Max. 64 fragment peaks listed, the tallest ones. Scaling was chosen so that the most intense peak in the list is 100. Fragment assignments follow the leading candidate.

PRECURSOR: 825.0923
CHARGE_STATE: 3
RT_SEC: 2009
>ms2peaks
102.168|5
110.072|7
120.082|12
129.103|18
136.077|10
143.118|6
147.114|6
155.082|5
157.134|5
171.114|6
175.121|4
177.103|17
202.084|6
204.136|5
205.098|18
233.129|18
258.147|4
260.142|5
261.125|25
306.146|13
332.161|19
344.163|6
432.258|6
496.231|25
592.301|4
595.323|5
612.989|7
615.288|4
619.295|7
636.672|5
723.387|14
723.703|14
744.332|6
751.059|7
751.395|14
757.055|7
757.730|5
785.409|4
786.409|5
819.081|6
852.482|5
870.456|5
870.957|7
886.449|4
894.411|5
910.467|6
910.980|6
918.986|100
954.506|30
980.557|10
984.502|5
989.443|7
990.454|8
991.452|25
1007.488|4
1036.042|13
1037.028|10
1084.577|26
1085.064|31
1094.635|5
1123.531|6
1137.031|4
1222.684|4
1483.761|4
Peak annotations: [(175.12, "y1 +R"), (432.26, "y4 +GLS"), (595.32, "y5 +Y"), (980.56, "y8 +KEK"), (1222.68, "y10 +EI"), (785.41, "y13 2+ +SME"), (870.46, "y15 2+ +GL"), (918.99, "y16 2+ +P"), (954.51, "y17 2+ +A"), (1036.04, "y18 2+ +Y"), (205.10, "b2 +GF"), (306.15, "b3 +T"), (910.47, "y16-NH3 2+"), (619.30, "b6-H2O"), (886.45, "b9-H2O"), (177.10, "a2"), (819.08, "precursor-H2O 3+"), (143.12, "internal GL-CO"), (155.08, "internal PG"), (171.11, "internal GL"), (233.13, "internal PY-CO"), (258.15, "internal KE"), (261.13, "internal PY"), (332.16, "internal PYA"), (615.29, "internal PGLSME"), (120.08, "imm F"), (136.08, "imm Y"), (870.96, "y15 2+ 13C")]
Putative IDs: {"GFTPYAPGLSMEEIKEKYGLSR": "99%"}
Modifications: none; Molecular formula: C112H173N27O34S; Calculated mass: 2472.2359 Da; Intensity explained: 53%; Bonds covered: 12 of 21; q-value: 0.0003; Source protein: Histidinol-phosphate aminotransferase (hisC, A0A4P6HH18); Measured neutral mass: 2472.255 Da; Order not fixed by the main ion series: G1-F2, G8-L9, S10-E12, E13-I14, K15-K17, G19-S21

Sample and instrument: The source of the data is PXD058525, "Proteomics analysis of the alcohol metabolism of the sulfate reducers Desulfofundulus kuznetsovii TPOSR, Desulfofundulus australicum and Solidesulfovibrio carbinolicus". Mid-exponential cells pelleted, sonicated, reduced (DTT), urea-denatured, acrylamide-alkylated, protein aggregation capture on magnetic beads, on-bead trypsin digestion, C8 cleanup; label-free nLC-MS/MS on Orbitrap Exploris 480. Recorded for this sample: material: cells; genotype: wild type; treatment: electron donor: methanol; dose: 20 mM; medium: sulfate basal medium with cobalt and vitamin B12; time: mid-exponential phase. The digestion used trypsin. Instrument = Orbitrap Exploris 480; fragmentation = HCD.